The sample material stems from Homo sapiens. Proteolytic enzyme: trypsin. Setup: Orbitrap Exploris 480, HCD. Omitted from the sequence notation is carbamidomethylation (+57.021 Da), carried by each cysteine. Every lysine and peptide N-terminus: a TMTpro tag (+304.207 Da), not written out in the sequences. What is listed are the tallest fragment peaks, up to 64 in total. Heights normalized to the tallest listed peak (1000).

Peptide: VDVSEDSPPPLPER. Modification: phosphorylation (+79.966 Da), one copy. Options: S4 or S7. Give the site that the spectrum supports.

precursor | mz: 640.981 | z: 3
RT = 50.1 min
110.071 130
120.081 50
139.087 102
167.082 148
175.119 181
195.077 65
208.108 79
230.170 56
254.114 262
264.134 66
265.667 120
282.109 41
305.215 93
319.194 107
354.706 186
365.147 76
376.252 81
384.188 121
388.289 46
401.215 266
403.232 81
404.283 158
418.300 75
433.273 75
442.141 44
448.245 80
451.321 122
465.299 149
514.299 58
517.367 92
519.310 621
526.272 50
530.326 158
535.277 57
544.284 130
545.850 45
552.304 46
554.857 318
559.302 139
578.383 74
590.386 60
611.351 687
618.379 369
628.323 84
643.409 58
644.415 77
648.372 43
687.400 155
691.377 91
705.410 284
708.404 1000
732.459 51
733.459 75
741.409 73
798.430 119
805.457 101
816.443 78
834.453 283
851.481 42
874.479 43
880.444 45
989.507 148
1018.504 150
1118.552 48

The site that agrees with b(4) at 705.410 and b(5) at 834.453 is S7 and not S4. S7 carries the modification: VDVSEDS[Phospho]PPPLPER.

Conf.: 99%
Assignments:
m/z 175.119: y(1)
m/z 305.215: whole tag
m/z 354.706: y(6)++
m/z 384.188: y(3)-NH3
m/z 401.215: y(3)
m/z 403.232: y(7)++
m/z 404.283: b(1)
m/z 514.299: y(4)
m/z 519.310: b(2)
m/z 590.386: a(3)
m/z 611.351: y(5)
m/z 618.379: b(3)
m/z 687.400: b(4)-H2O
m/z 691.377: y(6)-NH3
m/z 705.410: b(4)
m/z 708.404: y(6)
m/z 805.457: y(7)
m/z 816.443: b(5)-H2O
m/z 834.453: b(5)
m/z 874.479: y(8)-H3PO4
m/z 989.507: y(9)-H3PO4
m/z 1018.504: b(7)-H3PO4
m/z 1118.552: y(10)-H3PO4